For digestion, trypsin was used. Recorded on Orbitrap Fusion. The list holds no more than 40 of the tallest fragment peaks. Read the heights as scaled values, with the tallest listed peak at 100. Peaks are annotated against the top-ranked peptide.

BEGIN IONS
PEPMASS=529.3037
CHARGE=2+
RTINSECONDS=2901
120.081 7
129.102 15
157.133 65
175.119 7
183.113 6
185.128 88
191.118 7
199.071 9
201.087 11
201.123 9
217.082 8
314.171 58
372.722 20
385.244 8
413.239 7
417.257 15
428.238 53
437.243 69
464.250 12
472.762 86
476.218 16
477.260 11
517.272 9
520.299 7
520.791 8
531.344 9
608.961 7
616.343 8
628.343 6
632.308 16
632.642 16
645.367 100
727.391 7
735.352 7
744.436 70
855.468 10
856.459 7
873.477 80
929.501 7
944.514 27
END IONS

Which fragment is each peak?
{"129.102": "y1-H2O", "157.133": "a2", "185.128": "b2", "201.087": "internal AE", "314.171": "b3", "372.722": "y6^2+", "385.244": "a4", "413.239": "b4", "417.257": "y3", "428.238": "y7-H2O^2+", "437.243": "y7^2+", "464.250": "y8-NH3^2+", "472.762": "y8^2+", "520.299": "prec-H2O^2+", "520.791": "prec-NH3^2+", "628.343": "y5-NH3", "645.367": "y5", "744.436": "y6", "855.468": "y7-H2O", "856.459": "y7-NH3", "873.477": "y7", "944.514": "y8"}

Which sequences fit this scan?
LAEVDLNRK, 99%

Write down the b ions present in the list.
b2, b3 and b4.